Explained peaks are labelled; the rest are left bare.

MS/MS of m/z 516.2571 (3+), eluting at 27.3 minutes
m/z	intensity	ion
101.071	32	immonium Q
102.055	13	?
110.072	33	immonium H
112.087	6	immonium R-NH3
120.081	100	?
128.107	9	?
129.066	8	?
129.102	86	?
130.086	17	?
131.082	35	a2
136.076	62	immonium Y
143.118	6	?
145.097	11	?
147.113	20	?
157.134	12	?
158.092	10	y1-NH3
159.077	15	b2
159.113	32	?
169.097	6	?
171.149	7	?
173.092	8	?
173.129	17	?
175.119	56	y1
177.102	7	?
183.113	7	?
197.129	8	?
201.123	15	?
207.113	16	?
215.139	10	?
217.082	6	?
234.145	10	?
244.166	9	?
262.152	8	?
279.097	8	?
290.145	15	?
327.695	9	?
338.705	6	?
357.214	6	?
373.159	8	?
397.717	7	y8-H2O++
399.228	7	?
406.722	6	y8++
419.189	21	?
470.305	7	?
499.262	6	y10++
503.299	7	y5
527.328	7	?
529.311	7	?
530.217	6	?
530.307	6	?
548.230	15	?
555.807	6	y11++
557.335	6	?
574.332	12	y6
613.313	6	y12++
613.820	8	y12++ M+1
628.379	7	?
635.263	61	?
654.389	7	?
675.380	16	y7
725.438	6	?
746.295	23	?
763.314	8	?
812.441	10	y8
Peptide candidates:
  SAYDLGQHTAATGVR	high
PTMs: none | Theoretical neutral mass: 1545.7536 Da | Precursor error: -2.6 ppm | Share of listed intensity explained: 33% | Bond coverage: 9 of 14 | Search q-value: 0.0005 | Protein's organism: Drosophila melanogaster

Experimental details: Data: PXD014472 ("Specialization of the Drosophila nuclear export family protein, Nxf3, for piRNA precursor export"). The specimen is from Drosophila melanogaster. Cleavage enzyme: trypsin. Precursors were fragmented using HCD; instrument: Q Exactive HF.